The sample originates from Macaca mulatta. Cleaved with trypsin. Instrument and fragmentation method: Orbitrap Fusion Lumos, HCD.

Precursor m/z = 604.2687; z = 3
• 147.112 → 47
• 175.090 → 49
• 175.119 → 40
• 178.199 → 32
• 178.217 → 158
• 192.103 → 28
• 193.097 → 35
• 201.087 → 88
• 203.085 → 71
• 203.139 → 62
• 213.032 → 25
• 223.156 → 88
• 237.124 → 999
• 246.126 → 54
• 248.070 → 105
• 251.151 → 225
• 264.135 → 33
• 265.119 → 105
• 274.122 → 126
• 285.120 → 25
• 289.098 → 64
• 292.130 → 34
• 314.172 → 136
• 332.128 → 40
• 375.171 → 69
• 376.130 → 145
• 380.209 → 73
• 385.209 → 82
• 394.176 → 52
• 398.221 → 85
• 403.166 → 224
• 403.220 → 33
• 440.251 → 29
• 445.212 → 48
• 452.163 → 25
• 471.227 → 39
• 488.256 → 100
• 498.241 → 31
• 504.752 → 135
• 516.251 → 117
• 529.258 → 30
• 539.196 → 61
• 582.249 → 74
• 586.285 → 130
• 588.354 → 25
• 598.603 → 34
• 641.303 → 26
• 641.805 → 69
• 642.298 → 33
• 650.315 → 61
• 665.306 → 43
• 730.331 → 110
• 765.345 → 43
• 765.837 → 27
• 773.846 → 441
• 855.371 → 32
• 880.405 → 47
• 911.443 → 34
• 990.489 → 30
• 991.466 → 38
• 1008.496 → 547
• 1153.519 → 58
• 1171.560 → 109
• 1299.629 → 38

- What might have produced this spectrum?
  - TYSC(+57.02)QYPFVRDSC(+57.02)K, almost certain

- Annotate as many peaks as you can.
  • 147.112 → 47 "y1+"
• 175.090 → 49 "?"
• 175.119 → 40 "?"
• 178.199 → 32 "?"
• 178.217 → 158 "?"
• 192.103 → 28 "?"
• 193.097 → 35 "?"
• 201.087 → 88 "?"
• 203.085 → 71 "?"
• 203.139 → 62 "?"
• 213.032 → 25 "?"
• 223.156 → 88 "?"
• 237.124 → 999 "a2+"
• 246.126 → 54 "?"
• 248.070 → 105 "SC(+57.02) internal"
• 251.151 → 225 "?"
• 264.135 → 33 "QY-CO internal"
• 265.119 → 105 "b2+"
• 274.122 → 126 "?"
• 285.120 → 25 "?"
• 289.098 → 64 "C(+57.02)Q internal"
• 292.130 → 34 "QY internal"
• 314.172 → 136 "?"
• 332.128 → 40 "?"
• 375.171 → 69 "?"
• 376.130 → 145 "SC(+57.02)Q internal"
• 380.209 → 73 "?"
• 385.209 → 82 "?"
• 394.176 → 52 "y3+"
• 398.221 → 85 "?"
• 403.166 → 224 "?"
• 403.220 → 33 "?"
• 440.251 → 29 "?"
• 445.212 → 48 "?"
• 452.163 → 25 "C(+57.02)QY internal"
• 471.227 → 39 "?"
• 488.256 → 100 "?"
• 498.241 → 31 "?"
• 504.752 → 135 "y8++"
• 516.251 → 117 "?"
• 529.258 → 30 "?"
• 539.196 → 61 "YSC(+57.02)Q internal"
• 582.249 → 74 "?"
• 586.285 → 130 "y9++"
• 588.354 → 25 "?"
• 598.603 → 34 "?"
• 641.303 → 26 "y10-H2O++"
• 641.805 → 69 "y10-NH3++"
• 642.298 → 33 "?"
• 650.315 → 61 "y10++"
• 665.306 → 43 "y5+"
• 730.331 → 110 "y11++"
• 765.345 → 43 "?"
• 765.837 → 27 "?"
• 773.846 → 441 "y12++"
• 855.371 → 32 "y13++"
• 880.405 → 47 "?"
• 911.443 → 34 "y7+"
• 990.489 → 30 "y8-H2O+"
• 991.466 → 38 "y8-NH3+"
• 1008.496 → 547 "y8+"
• 1153.519 → 58 "?"
• 1171.560 → 109 "y9+"
• 1299.629 → 38 "y10+"

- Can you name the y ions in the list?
  y1, y3, y5, y7, y8, y9, y10, y11, y12 and y13.

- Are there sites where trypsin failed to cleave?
  1: after R10.